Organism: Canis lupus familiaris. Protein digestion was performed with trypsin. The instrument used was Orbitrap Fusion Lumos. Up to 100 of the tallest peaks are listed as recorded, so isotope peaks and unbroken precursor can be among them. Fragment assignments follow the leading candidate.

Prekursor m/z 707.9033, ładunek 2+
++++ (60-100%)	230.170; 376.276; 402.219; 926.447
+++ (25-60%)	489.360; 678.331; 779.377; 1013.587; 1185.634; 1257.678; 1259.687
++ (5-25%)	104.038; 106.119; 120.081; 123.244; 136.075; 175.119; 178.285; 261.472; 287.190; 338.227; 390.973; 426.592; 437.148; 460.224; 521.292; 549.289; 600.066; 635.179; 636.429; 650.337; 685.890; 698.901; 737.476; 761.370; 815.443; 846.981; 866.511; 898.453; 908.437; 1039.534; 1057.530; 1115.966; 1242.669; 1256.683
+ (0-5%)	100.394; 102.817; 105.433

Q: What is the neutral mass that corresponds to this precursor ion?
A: Evaluating 2 × (m/z − 1.00728) gives 1413.792 Da.

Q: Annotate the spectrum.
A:
376.276  y1 +K[TMT6plex]
489.360  y2 +I
636.429  y3 +F
737.476  y4 +T
866.511  y5 +E
1013.587  y6 +F
287.190  b1 +[TMT6plex]-G
402.219  b2 +D
549.289  b3 +F
678.331  b4 +E
779.377  b5 +T
926.447  b6 +F
1039.534  b7 +I
761.370  b5-H2O
908.437  b6-H2O
521.292  a3
650.337  a4
898.453  a6
698.901  prec-H2O²⁺
120.081  immonium F
230.170  intact tag

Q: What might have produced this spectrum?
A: [TMT6plex]-GDFETFIK[TMT6plex] (0.99)